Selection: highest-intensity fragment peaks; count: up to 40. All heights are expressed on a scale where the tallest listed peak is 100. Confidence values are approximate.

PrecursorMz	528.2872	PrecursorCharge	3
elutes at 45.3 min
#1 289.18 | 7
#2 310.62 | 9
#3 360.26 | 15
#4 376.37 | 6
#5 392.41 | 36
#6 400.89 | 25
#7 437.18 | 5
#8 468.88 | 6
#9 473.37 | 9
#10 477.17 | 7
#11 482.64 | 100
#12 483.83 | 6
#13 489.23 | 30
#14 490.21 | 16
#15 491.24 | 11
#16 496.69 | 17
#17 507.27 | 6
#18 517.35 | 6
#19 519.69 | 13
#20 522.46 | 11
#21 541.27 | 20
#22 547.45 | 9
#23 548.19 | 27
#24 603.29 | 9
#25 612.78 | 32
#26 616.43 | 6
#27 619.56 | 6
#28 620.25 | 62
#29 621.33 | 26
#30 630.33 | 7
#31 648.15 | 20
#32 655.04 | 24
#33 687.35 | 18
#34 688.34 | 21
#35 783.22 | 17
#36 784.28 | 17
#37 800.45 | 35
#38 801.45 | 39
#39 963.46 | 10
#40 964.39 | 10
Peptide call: [TMT6plex]-VSTLGLYMEANR (high, 99%)
Modifications: a TMT 6/10/11-plex tag on the N-terminus | Theoretical neutral mass: 1581.8388 Da | Matched intensity: 69% | Bond coverage: 8 of 11 | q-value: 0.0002 | From protein: Translation initiation factor eIF2B subunit gamma (Eif2b3, B1AUN2) | Residues: 313-324 | Precursor neutral mass: 1581.840 Da
Ion assignments:
* 482.64 = b7++
* 620.25 = y5+
* 392.41 = y6++
* 800.45 = b6+
* 612.78 = b9++
* 489.23 = y4+
* 548.19 = b8++
* 621.33 = y5+ 13C
* 400.89 = b6++
* 648.15 = b10++
* 687.35 = b5+
* 783.22 = y6+
* 360.26 = y3+
* 522.46 = p-H2O+++
* 963.46 = b7+
* 473.37 = b7-H2O++
* 603.29 = b9-H2O++ or y5-NH3+
* 310.62 = y5++
* 630.33 = b4+
* 477.17 = y8++
* 289.18 = y2+
* 517.35 = b3+

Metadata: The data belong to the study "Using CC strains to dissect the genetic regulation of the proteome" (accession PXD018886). The sample originates from Mus musculus. The sample: material: liver; strain: Collaborative Cross inbred strains (mixed); mixed: 10 Collaborative Cross mice of both sexes plus pooled reference channel. Enzyme used for proteolysis: trypsin. Measured on Orbitrap Fusion Lumos (CID). Fragments were measured at unit resolution, so match them within 0.5 m/z.